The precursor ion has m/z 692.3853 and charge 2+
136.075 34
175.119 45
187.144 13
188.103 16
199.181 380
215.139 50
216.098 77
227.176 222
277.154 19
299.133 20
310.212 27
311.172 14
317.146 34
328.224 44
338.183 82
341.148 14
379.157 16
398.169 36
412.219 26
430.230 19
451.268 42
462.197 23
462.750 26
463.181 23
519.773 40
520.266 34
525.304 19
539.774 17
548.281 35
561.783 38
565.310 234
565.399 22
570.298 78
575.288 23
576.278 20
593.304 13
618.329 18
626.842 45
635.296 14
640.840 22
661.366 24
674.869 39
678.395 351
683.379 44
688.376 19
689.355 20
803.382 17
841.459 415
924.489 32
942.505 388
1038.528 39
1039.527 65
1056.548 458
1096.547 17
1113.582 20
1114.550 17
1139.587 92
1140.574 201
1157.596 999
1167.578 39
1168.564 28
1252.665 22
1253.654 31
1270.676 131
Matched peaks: immonium Y = 136.08, y1 = 175.12, int LT-28 = 187.14, int TN-28 = 188.10, a2 = 199.18, int LT = 215.14, int TN = 216.10, b2 = 227.18, int YI = 277.15, int TNT-18 = 299.13, b3-18 = 310.21, int TNT = 317.15, b3 = 328.22, y2 = 338.18, int LTNT = 430.23, y3 = 451.27, y7-18(2+) = 462.75, y8-18(2+) = 519.77, y8-17(2+) = 520.27, b5-18 = 525.30, y4-17 = 548.28, y4 = 565.31, y9-18(2+) = 570.30, y10-18(2+) = 626.84, y5-17 = 661.37, y5 = 678.40, precursor-18(2+) = 683.38, b6-17 = 689.36, y6 = 841.46, y7-18 = 924.49, y7 = 942.51, y8-17 = 1039.53, y8 = 1056.55, y9-18 = 1139.59, y9-17 = 1140.57, y9 = 1157.60, y10-18 = 1252.67, y10-17 = 1253.65, y10 = 1270.68
First choice: ILTNTYINIYR (confidence 0.99)
PTMs: none | Monoisotopic mass: 1382.7558 Da | Matched intensity: 90% | Bond coverage: 10 of 10 | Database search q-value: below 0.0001 | From protein: RNA polymerase sigma factor (sigR, A0A0D8FUK9) | Residues: 63-73 | Protein's organism: Ferrimicrobium acidiphilum | Order taken from the database: none

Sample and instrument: The analysed material came from Ferrimicrobium acidiphilum DSM 19497. The proteins underwent trypsin digestion. Acquired on Orbitrap Fusion with HCD.